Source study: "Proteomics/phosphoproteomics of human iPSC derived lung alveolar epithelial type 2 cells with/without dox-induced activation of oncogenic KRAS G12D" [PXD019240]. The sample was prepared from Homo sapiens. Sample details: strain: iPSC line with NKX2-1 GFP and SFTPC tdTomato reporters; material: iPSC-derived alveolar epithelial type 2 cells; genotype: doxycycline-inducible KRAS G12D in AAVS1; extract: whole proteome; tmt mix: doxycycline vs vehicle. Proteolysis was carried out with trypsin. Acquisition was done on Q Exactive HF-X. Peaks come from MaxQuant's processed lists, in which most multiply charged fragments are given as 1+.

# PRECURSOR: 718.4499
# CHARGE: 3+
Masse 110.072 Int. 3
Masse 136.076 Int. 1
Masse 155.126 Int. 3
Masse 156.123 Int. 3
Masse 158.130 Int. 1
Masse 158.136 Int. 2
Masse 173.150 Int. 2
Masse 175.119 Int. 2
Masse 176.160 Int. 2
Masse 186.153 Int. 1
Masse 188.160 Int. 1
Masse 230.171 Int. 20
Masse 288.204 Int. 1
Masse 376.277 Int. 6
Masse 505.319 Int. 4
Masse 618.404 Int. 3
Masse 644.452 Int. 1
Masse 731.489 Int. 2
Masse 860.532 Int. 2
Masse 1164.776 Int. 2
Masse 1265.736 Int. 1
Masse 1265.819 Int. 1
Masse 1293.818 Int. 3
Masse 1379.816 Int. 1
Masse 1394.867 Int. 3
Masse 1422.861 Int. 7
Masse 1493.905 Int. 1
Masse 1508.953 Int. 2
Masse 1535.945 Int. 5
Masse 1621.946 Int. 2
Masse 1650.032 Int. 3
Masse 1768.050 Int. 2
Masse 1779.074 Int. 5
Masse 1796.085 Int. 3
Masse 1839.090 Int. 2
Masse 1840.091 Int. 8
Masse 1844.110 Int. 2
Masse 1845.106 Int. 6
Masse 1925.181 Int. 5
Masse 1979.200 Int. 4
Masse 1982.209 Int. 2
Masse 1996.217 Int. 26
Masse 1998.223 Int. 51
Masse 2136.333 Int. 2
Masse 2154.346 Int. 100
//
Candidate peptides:
* [TMT6plex]-GK[TMT6plex]YK[TMT6plex]EELIEK[TMT6plex] [high]
Modifications: a TMT 6/10/11-plex tag on the N-terminus, a TMT 6/10/11-plex tag on K2, a TMT 6/10/11-plex tag on K4 and a TMT 6/10/11-plex tag on K10; Chemical formula: C88[13C]16H173N17[15N]4O26; Mass error: -0.0 ppm; Source protein: Ribosomal protein uL24-like (RPL26L1, Q9UNX3); Precursor neutral mass: 2152.328 Da
Labelled peaks:
136.076 → Imm-Y
230.171 → intact tag
376.277 → y1
505.319 → y2
618.404 → y3
644.452 → b2
731.489 → y4
860.532 → y5
1164.776 → b4
1265.819 → a5
1293.818 → b5
1394.867 → a6
1422.861 → b6
1535.945 → b7